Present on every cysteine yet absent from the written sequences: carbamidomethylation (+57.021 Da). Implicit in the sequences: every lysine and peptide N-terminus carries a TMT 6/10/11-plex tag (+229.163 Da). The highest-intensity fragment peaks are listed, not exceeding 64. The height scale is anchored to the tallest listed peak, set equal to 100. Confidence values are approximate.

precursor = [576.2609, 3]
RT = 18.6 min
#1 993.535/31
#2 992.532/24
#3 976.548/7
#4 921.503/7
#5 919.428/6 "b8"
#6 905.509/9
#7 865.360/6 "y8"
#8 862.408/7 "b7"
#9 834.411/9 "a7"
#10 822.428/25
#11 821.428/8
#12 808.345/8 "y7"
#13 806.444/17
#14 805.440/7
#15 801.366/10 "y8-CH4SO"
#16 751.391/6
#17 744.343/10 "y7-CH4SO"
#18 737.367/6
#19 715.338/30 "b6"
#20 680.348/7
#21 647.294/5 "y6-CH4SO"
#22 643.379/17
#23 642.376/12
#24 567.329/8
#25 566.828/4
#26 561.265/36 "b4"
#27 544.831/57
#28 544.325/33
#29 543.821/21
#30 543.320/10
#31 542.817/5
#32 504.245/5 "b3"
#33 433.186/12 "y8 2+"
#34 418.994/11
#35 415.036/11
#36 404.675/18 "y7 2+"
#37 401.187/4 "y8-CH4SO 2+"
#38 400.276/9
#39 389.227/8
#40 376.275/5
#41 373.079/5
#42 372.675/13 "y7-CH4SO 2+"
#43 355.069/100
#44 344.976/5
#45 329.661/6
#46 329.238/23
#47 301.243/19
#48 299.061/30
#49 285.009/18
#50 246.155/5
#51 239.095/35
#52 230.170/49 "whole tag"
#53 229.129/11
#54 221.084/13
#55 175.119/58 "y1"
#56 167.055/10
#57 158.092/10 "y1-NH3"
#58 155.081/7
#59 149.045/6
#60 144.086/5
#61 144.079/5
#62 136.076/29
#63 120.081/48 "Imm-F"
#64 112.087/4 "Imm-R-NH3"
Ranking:
- GCGGPGFGPGM[Oxidation]M[Oxidation]GQR	0.90
Molecular formula: C67[13C]4H112N21[15N]O22S3
Precursor mass error: +1.2 ppm

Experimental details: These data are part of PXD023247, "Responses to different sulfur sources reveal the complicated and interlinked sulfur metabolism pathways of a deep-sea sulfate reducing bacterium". The sample analysed here came from Oceanidesulfovibrio marinus. Sample conditions: run type: fraction series; strain: CS1; material: cells. Proteolysis: trypsin. For these measurements the instrument was Q Exactive Plus and fragmentation was done by HCD.